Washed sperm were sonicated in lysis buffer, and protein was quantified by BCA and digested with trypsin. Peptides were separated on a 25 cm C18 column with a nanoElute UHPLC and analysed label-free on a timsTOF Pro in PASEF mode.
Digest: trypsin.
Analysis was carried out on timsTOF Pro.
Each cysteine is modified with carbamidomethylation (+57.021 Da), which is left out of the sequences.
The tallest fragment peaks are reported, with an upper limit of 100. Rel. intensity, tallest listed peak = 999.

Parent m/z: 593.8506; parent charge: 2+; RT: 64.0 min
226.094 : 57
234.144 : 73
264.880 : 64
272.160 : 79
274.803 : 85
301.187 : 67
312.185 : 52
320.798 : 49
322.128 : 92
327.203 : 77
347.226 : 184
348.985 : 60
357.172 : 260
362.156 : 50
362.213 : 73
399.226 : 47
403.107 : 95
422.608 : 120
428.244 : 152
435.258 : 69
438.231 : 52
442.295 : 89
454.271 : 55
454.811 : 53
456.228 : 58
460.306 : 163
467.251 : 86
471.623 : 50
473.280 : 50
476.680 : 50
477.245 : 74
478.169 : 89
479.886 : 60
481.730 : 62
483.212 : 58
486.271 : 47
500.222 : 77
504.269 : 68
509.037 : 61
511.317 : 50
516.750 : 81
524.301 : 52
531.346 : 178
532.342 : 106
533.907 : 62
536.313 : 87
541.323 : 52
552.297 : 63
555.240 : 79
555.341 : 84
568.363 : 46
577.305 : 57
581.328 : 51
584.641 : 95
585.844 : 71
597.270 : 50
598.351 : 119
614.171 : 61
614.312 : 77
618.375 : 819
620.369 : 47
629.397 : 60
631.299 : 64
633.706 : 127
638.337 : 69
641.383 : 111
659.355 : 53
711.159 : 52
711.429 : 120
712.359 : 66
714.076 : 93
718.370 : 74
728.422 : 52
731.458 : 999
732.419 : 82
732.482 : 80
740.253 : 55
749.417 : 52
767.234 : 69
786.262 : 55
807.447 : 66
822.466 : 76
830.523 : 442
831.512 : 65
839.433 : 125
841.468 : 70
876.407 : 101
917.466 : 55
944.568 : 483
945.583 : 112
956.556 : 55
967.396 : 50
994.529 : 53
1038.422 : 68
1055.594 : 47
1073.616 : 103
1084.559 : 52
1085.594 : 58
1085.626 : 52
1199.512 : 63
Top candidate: LENVISALLSK
Estimated confidence: 0.99
Competing matches: none in contention
Modified residues: none; Molecular formula: C53H95N13O17; Theoretical neutral mass: 1185.6969 Da; Precursor error: -8.6 ppm; Intensity explained: 42%; Cleavage: one end was not made by the enzyme; Residues whose order the peaks leave open: S10-K11
Labelled peaks: 234.14 y2, 272.16 ISA internal, 347.23 y3, 357.17 b3, 438.23 b4-H2O, 442.30 y4-H2O, 460.31 y4, 531.35 y5, 552.30 b5-NH3, 618.38 y6, 638.34 b6-H2O, 731.46 y7, 822.47 b8-H2O, 830.52 y8, 944.57 y9, 1055.59 y10-H2O, 1073.62 y10